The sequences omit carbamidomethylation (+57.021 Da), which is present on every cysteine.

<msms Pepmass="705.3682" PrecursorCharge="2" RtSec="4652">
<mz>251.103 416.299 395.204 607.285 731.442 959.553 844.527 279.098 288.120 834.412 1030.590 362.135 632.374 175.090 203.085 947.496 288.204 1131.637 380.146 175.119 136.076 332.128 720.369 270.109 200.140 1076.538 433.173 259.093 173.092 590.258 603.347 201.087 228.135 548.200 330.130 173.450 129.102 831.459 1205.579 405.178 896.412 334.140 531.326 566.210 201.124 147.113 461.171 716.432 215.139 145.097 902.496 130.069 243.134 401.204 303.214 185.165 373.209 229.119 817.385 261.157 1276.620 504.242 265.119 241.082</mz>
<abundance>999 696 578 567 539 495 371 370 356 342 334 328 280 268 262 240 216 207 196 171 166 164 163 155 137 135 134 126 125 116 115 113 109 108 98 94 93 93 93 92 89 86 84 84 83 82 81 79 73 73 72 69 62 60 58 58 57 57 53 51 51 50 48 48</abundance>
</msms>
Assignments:
| m/z | ion |
|---|---|
| 147.11 | y1 +K |
| 303.21 | y2 +R |
| 416.30 | y3 +I |
| 531.33 | y4 +D |
| 632.37 | y5 +T |
| 731.44 | y6 +V |
| 844.53 | y7 +I |
| 959.55 | y8 +D |
| 1030.59 | y9 +A |
| 1131.64 | y10 +T |
| 279.10 | b2 +DY |
| 380.15 | b3 +T |
| 566.21 | b5 +AD |
| 129.10 | y1-H2O |
| 362.14 | b3-H2O |
| 433.17 | b4-H2O |
| 548.20 | b5-H2O |
| 251.10 | a2 |
| 145.10 | internal-TA-CO |
| 173.09 | internal-TA |
| 201.12 | internal-VT |
| 229.12 | internal-DI |
| 265.12 | internal-YT |
| 270.11 | internal-TAD-H2O |
| 288.12 | internal-TAD |
| 401.20 | internal-TADI |
| 136.08 | Y immonium |
First choice: DYTADIVTDIRK
Est. probability: 99%
Formula: C61H100N16O22; Precursor error: +1.4 ppm; Backbone bonds with an ion: 10 of 11; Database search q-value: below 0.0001; Species: Fusobacterium nucleatum; Neutral mass: 1408.722 Da

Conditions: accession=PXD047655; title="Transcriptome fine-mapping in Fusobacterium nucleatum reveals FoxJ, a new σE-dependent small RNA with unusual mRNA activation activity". The sample derives from Fusobacterium nucleatum subsp. nucleatum ATCC 23726. The sample: strain: ATCC 23726; material: cells; genome: NZ_CP028109.1. Protein cleavage by trypsin. For these measurements the instrument was Orbitrap Fusion and fragmentation was done by HCD.